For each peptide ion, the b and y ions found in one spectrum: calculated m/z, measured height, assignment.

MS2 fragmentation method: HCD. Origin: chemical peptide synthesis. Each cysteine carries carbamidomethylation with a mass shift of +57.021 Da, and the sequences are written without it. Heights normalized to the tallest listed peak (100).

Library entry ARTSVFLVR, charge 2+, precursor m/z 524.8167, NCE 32
175.1190 100 y1
228.1455 9 b2
274.1874 9 y2
331.6847 4 b6 2+
387.2714 8 y3
388.2267 8 b7 2+
489.2982 4 y8 2+
515.2936 15 b5
534.3398 20 y4
633.4083 13 y5
662.3621 38 b6
720.4403 27 y6
775.4461 66 b7
821.4880 89 y7
874.5145 42 b8

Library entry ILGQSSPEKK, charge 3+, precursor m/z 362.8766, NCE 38
147.1128 36 y1
227.1754 21 b2
251.1552 12 y4 2+
275.2078 100 y2
284.1969 5 b3
294.6712 4 y5 2+
338.1872 3 y6 2+
404.2504 16 y3
412.2554 2 b4
430.7273 1 y8 2+
499.2875 1 b5
501.3031 100 y4
588.3351 25 y5
675.3672 45 y6
803.4258 2 y7
860.4472 21 y8

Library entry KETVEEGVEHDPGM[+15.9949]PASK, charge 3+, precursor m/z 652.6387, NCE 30
147.1128 20 y1
234.1448 14 y2
258.1448 12 b2
359.1925 7 b3
402.2347 34 y4
478.2187 28 y9 2+
542.7401 7 y10 2+
569.7724 24 b10 2+
587.3035 6 b5
620.7850 16 y12 2+
627.2858 89 b11 2+
685.3063 15 y13 2+
703.3444 100 y7
716.3461 10 b6
749.8276 19 y14 2+
773.3676 10 b7
777.8407 23 b14 2+
799.3618 13 y15 2+
818.3713 39 y8
849.8856 64 y16 2+
872.4360 14 b8
905.4016 15 b17 2+
914.4069 41 y17 2+
955.4302 9 y9
1001.4786 19 b9

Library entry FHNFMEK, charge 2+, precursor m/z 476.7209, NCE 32
147.1128 65 y1
276.1554 25 y2
285.1346 90 b2
399.1775 34 b3
403.1867 100 y6 2+
407.1959 17 y3
546.2460 20 b4
554.2643 18 y4
668.3073 60 y5
677.2864 10 b5
805.3661 18 y6

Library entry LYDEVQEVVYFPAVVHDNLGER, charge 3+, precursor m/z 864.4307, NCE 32
175.1190 23 y1
277.1547 21 b2
304.1616 5 y2
392.1816 29 b3
420.7016 9 y7 2+
470.2358 4 y8 2+
521.2242 19 b4
555.2885 4 y10 2+
588.3100 17 y5
603.8149 66 y11 2+
620.2926 9 b5
677.3491 38 y12 2+
703.3369 15 y6
758.8808 15 y13 2+
808.4150 14 y14 2+
840.3959 35 y7
857.9492 4 y15 2+
877.3938 7 b7
922.4705 10 y16 2+
939.4643 34 y8
976.4622 5 b8
986.4998 9 y17 2+
1038.5327 17 y9
1100.5553 4 y19 2+
1109.5698 18 y10
1206.6226 100 y11
1238.5940 4 b10
1239.6005 4 y21 2+
1353.6909 26 y12
1516.7543 28 y13
1615.8228 13 y14

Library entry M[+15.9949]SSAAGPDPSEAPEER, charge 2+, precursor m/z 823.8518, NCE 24
175.1190 5 y1
235.0747 26 b2
304.1616 7 y2
322.1067 9 b3
393.1439 22 b4
433.2041 1 y3
457.7143 2 y8 2+
464.1810 49 b5
521.2025 19 b6
530.2569 54 y4
563.7542 6 y10 2+
592.2650 13 y11 2+
601.2940 32 y5
618.2552 1 b7
627.7835 12 y12 2+
663.3021 8 y13 2+
706.8181 11 y14 2+
730.3366 8 y6
733.2821 30 b8
750.3340 2 y15 2+
817.3687 4 y7
830.3349 1 b9
914.4214 78 y8
917.3669 2 b10
1029.4484 5 y9
1046.4095 11 b11
1117.4467 17 b12
1126.5011 59 y10
1183.5226 100 y11
1254.5597 43 y12
1325.5968 12 y13
1343.5420 2 b14
1412.6288 6 y14
1472.5846 2 b15
1499.6609 1 y15

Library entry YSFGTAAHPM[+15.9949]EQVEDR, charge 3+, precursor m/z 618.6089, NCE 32
175.1190 41 y1
251.1026 65 b2
290.1459 29 y2
419.1885 10 y3
510.2267 30 y8 2+
518.2569 12 y4
556.2402 1 b5
578.7562 34 y9 2+
614.2748 12 y10 2+
646.3155 9 y5
649.7933 24 y11 2+
698.3144 2 b7
700.3171 31 y12 2+
728.8279 100 y13 2+
775.3581 12 y6
802.3621 99 y14 2+
835.3734 2 b8
845.8781 66 y15 2+
922.3935 6 y7
1019.4462 88 y8
1156.5051 14 y9
1227.5422 4 y10

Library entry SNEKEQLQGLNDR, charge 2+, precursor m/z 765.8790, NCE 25
175.1190 44 y1
202.0822 23 b2
290.1459 10 y2
331.1248 40 b3
404.1888 31 y3
459.2198 18 b4
517.2729 11 y4
574.2944 96 y5
588.2624 44 b5
600.8202 75 y10 2+
665.3415 51 y11 2+
702.3529 84 y6
716.3210 30 b6
722.3630 13 y12 2+
815.4370 65 y7
829.4050 40 b7
943.4955 71 y8
957.4636 35 b8
1014.4850 5 b9
1072.5382 100 y9
1127.5691 10 b10
1200.6332 14 y10
1241.6121 5 b11
1329.6757 7 y11
1356.6390 23 b12

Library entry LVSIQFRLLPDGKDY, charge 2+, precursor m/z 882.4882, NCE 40
182.0812 16 y1
213.1598 100 b2
297.1081 11 y2
300.1918 61 b3
404.1978 2 y7 2+
413.2758 3 b4
425.2031 18 y3
482.2245 22 y4
541.3344 5 b5
597.2515 7 y5
688.4028 3 b6
694.3043 36 y6
791.9512 4 b14 2+
807.3883 4 y7
844.5040 65 b7
957.5880 39 b8
1076.5735 6 y9
1223.6418 15 y10
1282.7518 44 b11
1339.7732 9 b12
1351.7004 16 y11
1464.7845 7 y12
1467.8682 3 b13
1551.8165 27 y13
1650.8850 3 y14

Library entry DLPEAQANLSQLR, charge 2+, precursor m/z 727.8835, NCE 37
175.1190 36 y1
229.1183 11 b2
288.2030 15 y2
326.1711 5 b3
416.2616 13 y3
455.2137 4 b4
465.2618 1 y8 2+
500.7803 1 y9 2+
503.2936 48 y4
526.2507 3 b5
613.8280 21 y11 2+
616.3777 29 y5
654.3093 1 b6
725.3464 1 b7
730.4206 60 y6
801.4577 95 y7
929.5163 61 y8
1000.5534 100 y9
1129.5961 39 y10
1226.6488 22 y11

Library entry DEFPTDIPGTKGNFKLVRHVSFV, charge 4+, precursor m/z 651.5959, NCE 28
118.0863 6 y1
245.0768 77 b2
265.1547 6 y2
352.1867 1 y3
392.1452 9 b3
542.8349 1 y9 2+
588.3140 2 y5
596.0089 8 y16 3+
616.3691 1 y10 2+
633.7036 4 y17 3+
672.0460 3 y18 3+
701.9013 1 y12 2+
705.7285 11 y19 3+
738.0794 100 y20 3+
744.4152 2 y6
765.9488 2 y13 2+
787.1022 28 y21 3+
843.4835 3 y7
844.9834 4 y15 2+
893.5098 63 y16 2+
950.0518 5 y17 2+
956.5676 3 y8
1007.5652 8 y18 2+
1058.0891 9 y19 2+

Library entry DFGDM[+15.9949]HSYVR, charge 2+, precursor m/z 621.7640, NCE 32
175.1190 48 y1
263.1026 40 b2
274.1874 18 y2
320.1241 20 b3
331.1745 22 y5 2+
404.6922 37 y6 2+
435.1510 19 b4
437.2507 32 y3
462.2056 17 y7 2+
490.7164 87 y8 2+
524.2827 100 y4
564.2505 63 y9 2+
582.1865 3 b5
661.3416 82 y5
719.2454 6 b6
806.2774 6 b7
808.3770 16 y6
923.4040 9 y7
969.3407 4 b8
980.4254 37 y8
1068.4092 3 b9

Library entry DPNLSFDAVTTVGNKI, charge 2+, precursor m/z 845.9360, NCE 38
132.1019 5 y1
213.0870 61 b2
260.1969 30 y2
327.1299 100 b3
374.2398 7 y3
431.2613 45 y4
440.2140 19 b4
527.2460 7 b5
530.3297 18 y5
631.3774 17 y6
674.3144 4 b6
732.4250 27 y7
831.4935 8 y8
860.3785 6 b8
902.5306 11 y9
1017.5575 9 y10
1164.6259 11 y11
1251.6580 13 y12
1364.7421 5 y13